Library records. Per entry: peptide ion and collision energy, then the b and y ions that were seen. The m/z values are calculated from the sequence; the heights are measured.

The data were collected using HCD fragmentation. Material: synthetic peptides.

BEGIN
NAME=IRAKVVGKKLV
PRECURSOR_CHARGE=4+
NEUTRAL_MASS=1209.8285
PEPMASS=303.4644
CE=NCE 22
118.086 = 33 [y1]
231.170 = 7 [y2]
235.166 = 11 [b4²⁺]
248.178 = 8 [y7³⁺]
270.192 = 19 [b2]
272.694 = 23 [y5²⁺]
284.700 = 51 [b5²⁺]
284.864 = 8 [b8³⁺]
290.876 = 4 [y8³⁺]
314.555 = 11 [y9³⁺]
322.229 = 52 [y6²⁺]
327.562 = 38 [b9³⁺]
334.234 = 28 [b6²⁺]
341.230 = 9 [b3]
359.265 = 39 [y3]
362.745 = 8 [b7²⁺]
365.257 = 71 [b10³⁺]
366.589 = 100 [y10³⁺]
371.763 = 35 [y7²⁺]
426.793 = 23 [b8²⁺]
435.810 = 9 [y8²⁺]
469.325 = 68 [b4]
471.329 = 7 [y9²⁺]
487.360 = 5 [y4]
490.840 = 40 [b9²⁺]
544.382 = 48 [y5]
568.393 = 22 [b5]
643.450 = 9 [y6]
667.461 = 4 [b6]
724.483 = 2 [b7]
742.519 = 2 [y7]
852.578 = 4 [b8]
END

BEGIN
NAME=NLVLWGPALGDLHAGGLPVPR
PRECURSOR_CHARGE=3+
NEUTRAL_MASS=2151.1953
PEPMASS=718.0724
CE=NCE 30
175.119 = 3 [y1]
228.134 = 45 [b2]
272.172 = 12 [y2]
327.203 = 72 [b3]
371.240 = 1 [y3]
440.287 = 15 [b4]
452.262 = 4 [y9²⁺]
468.293 = 12 [y4]
508.804 = 3 [y10²⁺]
566.317 = 2 [y11²⁺]
594.828 = 6 [y12²⁺]
626.366 = 5 [b5]
651.370 = 9 [y13²⁺]
683.388 = 4 [b6]
686.888 = 2 [y14²⁺]
695.420 = 13 [y7]
735.415 = 53 [y15²⁺]
763.926 = 100 [y16²⁺]
766.457 = 14 [y8]
856.965 = 61 [y17²⁺]
903.516 = 13 [y9]
913.507 = 37 [y18²⁺]
963.041 = 11 [y19²⁺]
1016.600 = 7 [y10]
1131.627 = 3 [y11]
1188.648 = 16 [y12]
1301.732 = 4 [y13]
1372.770 = 2 [y14]
1469.822 = 2 [y15]
1526.844 = 3 [y16]
END

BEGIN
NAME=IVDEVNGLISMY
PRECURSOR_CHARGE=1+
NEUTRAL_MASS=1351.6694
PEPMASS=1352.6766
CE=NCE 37
182.081 = 6 [y1]
213.160 = 60 [b2]
328.187 = 100 [b3]
457.229 = 98 [b4]
556.298 = 13 [b5]
670.341 = 5 [b6]
727.362 = 31 [b7]
840.446 = 2 [b8]
END

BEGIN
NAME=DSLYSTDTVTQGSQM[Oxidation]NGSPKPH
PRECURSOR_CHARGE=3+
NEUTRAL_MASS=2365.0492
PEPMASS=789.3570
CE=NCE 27
156.077 = 10 [y1]
203.066 = 15 [b2]
253.130 = 18 [y2]
316.150 = 32 [b3]
478.277 = 14 [y4]
479.214 = 8 [b4]
565.309 = 3 [y5]
566.246 = 3 [b5]
578.264 = 6 [y11²⁺]
622.331 = 4 [y6]
642.294 = 5 [y12²⁺]
667.293 = 3 [b6]
692.817 = 20 [y13²⁺]
736.374 = 5 [y7]
742.352 = 9 [y14²⁺]
792.875 = 11 [y15²⁺]
850.389 = 15 [y16²⁺]
883.409 = 5 [y8]
900.913 = 30 [y17²⁺]
944.429 = 100 [y18²⁺]
1025.960 = 66 [y19²⁺]
1082.502 = 6 [y20²⁺]
1098.500 = 2 [y10]
1155.521 = 10 [y11]
1283.580 = 2 [y12]
1384.627 = 4 [y13]
END

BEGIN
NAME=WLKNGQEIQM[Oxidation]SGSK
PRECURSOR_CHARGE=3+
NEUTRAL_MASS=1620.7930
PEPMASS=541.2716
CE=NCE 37
147.113 = 29 [y1]
234.145 = 27 [y2]
291.166 = 42 [y3]
300.169 = 40 [b5²⁺]
300.171 = 40 [b2]
327.150 = 3 [y6²⁺]
364.198 = 2 [b6²⁺]
378.198 = 84 [y4]
383.692 = 7 [y7²⁺]
525.234 = 63 [y5]
542.309 = 9 [b4]
599.330 = 20 [b5]
653.292 = 100 [y6]
661.822 = 22 [y12²⁺]
718.364 = 8 [y13²⁺]
727.389 = 16 [b6]
766.376 = 48 [y7]
856.431 = 25 [b7]
895.419 = 27 [y8]
1080.499 = 11 [y10]
1194.542 = 18 [y11]
END

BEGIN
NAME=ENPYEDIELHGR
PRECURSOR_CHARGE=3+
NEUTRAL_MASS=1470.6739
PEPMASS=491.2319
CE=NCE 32
175.119 = 38 [y1]
185.103 = 23 [y3²⁺]
232.140 = 63 [y2]
241.645 = 26 [y4²⁺]
244.093 = 39 [b2]
306.167 = 9 [y5²⁺]
362.709 = 31 [y6²⁺]
369.199 = 100 [y3]
420.222 = 28 [y7²⁺]
482.283 = 92 [y4]
484.743 = 56 [y8²⁺]
566.275 = 73 [y9²⁺]
611.326 = 94 [y5]
614.801 = 75 [y10²⁺]
649.288 = 5 [b11²⁺]
724.410 = 47 [y6]
839.437 = 65 [y7]
968.480 = 81 [y8]
1131.543 = 38 [y9]
END

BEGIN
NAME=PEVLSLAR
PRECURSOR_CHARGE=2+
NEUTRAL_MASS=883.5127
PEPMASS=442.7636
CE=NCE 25
175.119 = 4 [y1]
227.103 = 68 [b2]
246.156 = 3 [y2]
326.171 = 31 [b3]
329.716 = 1 [y6²⁺]
359.240 = 5 [y3]
394.237 = 1 [y7²⁺]
439.255 = 6 [b4]
446.272 = 34 [y4]
526.287 = 1 [b5]
559.356 = 54 [y5]
639.371 = 1 [b6]
658.425 = 100 [y6]
710.408 = 1 [b7]
787.467 = 49 [y7]
END